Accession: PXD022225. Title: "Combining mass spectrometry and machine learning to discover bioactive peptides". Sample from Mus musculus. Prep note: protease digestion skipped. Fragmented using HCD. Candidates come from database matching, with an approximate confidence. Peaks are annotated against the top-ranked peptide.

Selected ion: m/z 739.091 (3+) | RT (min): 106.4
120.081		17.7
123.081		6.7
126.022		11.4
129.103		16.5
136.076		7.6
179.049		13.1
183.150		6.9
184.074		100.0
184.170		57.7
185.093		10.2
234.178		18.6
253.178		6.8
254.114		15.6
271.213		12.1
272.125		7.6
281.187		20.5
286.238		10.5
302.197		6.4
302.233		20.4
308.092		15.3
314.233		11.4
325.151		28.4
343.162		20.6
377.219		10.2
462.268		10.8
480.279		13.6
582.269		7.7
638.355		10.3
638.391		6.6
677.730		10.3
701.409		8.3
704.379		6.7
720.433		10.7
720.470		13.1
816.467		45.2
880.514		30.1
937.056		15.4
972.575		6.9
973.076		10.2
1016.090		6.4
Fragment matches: 120.081 imm(F); 185.093 b2; 254.114 b3-H2O; 272.125 b3; 325.151 b4-H2O; 343.162 b4; 677.730 y20(3+); 701.409 y21(3+); 816.467 y16(2+); 880.514 y17(2+); 937.056 y18(2+); 972.575 y19(2+); 973.076 y19(2+) isotope; 1016.090 y20(2+)
Peptide matches:
- (+42.01)-AASAIKGLSALRSSTGRPIAFV (60%)
Measured neutral mass: 2214.251 Da